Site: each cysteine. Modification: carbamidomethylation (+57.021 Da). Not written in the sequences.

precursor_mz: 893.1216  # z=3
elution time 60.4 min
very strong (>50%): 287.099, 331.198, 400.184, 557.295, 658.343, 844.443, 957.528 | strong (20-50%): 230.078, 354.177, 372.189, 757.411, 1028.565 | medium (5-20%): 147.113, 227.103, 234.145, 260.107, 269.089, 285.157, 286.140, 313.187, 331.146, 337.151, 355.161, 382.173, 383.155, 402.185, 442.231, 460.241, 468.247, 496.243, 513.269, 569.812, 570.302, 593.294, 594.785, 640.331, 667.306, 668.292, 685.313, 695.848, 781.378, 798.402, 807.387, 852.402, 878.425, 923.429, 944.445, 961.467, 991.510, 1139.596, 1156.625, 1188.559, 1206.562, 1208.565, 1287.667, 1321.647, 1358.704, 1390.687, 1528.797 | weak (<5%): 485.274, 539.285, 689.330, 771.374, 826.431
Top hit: DNGIIGDIYSTGLAMQALSVTPEPSK - 99%
Theoretical neutral mass: 2676.3316 Da; Bond coverage: 22 of 25; Source protein: Cobalamin binding intrinsic factor (CBLIF, P27352); Position in protein: 216-241; Organism: Homo sapiens; Observed mass: 2676.343 Da
Fragment ions:
y5: 557.295
y3: 331.198
b3: 287.099
y6: 658.343
y8: 844.443
y9: 957.528
b4: 400.184
y10: 1028.565
y7: 757.411
b2: 230.078
a4: 372.189
y11: 1156.625
y12: 1287.667
b5: 513.269
internal MQ: 260.107
y13: 1358.704
y3-H2O: 313.187
b8: 798.402
y22 2+: 1139.596
internal AMQ: 331.146
b4-NH3: 383.155
b3-H2O: 269.089
b5-NH3: 496.243
internal IGD: 286.140
b8-NH3: 781.378
y2: 234.145
y6-H2O: 640.331
b12: 1206.562
b9: 961.467
internal PE: 227.103
b14: 1390.687
internal NGI: 285.157
y1: 147.113
b4-H2O: 382.173
b7: 685.313
b9-NH3: 944.445
b7-H2O: 667.306
y4-H2O: 442.231
b7-NH3: 668.292
y11-NH3 2+: 570.302
b12-H2O: 1188.559
internal AMQA: 402.185
y11-H2O 2+: 569.812
y4: 460.241
y15: 1528.797
a5: 485.274
y5-H2O: 539.285
y8-H2O: 826.431

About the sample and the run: The sample analysed here came from Homo sapiens. Protease used: trypsin. The fragmentation method was HCD.